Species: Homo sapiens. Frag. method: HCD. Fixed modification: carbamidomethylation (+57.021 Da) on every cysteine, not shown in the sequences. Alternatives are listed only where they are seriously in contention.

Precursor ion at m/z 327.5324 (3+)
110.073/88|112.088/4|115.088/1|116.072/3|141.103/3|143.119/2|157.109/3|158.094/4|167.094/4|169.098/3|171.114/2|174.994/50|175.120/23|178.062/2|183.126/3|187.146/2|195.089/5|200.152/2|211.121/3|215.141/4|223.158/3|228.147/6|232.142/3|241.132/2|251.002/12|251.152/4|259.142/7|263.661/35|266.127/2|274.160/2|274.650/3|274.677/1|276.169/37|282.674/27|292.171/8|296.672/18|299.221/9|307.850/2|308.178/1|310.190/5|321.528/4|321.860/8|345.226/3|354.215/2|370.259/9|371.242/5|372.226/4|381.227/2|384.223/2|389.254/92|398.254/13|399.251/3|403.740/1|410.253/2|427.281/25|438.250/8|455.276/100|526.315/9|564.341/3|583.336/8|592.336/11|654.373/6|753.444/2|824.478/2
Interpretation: RAVAGHLTR (prob. 99%)
Formula: C41H73N17O11 | Monoisotopic mass: 979.5675 Da | Precursor mass error: +8.0 ppm | Backbone bonds with an ion: 8 of 8 | Source protein: N-acetylglucosamine-1-phosphodiester alpha-N-acetylglucosaminidase (NAGPA, Q9UK23)
Assigned peaks: {"110.073": "Imm-H", "112.088": "Imm-R-NH3", "143.119": "AV-CO internal", "157.109": "y(1)-H2O", "158.094": "y(1)-NH3", "167.094": "GH-CO internal", "171.114": "AV internal", "175.120": "y(1)", "187.146": "LT-CO internal", "195.089": "GH internal", "200.152": "a(2)", "211.121": "b(2)-NH3", "215.141": "LT internal", "223.158": "HL-CO internal", "228.147": "b(2)", "251.152": "HL internal", "259.142": "y(2)-NH3", "263.661": "y(4)(2+)", "266.127": "AGH internal", "276.169": "y(2)", "292.171": "y(5)(2+)", "296.672": "b(6)(2+)", "299.221": "a(3)", "310.190": "b(3)-NH3", "321.528": "prec-H2O(3+)", "321.860": "prec-NH3(3+)", "370.259": "a(4)", "371.242": "y(3)-H2O", "372.226": "y(3)-NH3", "381.227": "b(4)-NH3", "389.254": "y(3)", "398.254": "b(4)", "403.740": "b(8)(2+)", "427.281": "a(5)", "438.250": "b(5)-NH3", "455.276": "b(5)", "526.315": "y(4)", "564.341": "a(6)", "583.336": "y(5)", "592.336": "b(6)", "654.373": "y(6)", "753.444": "y(7)", "824.478": "y(8)"}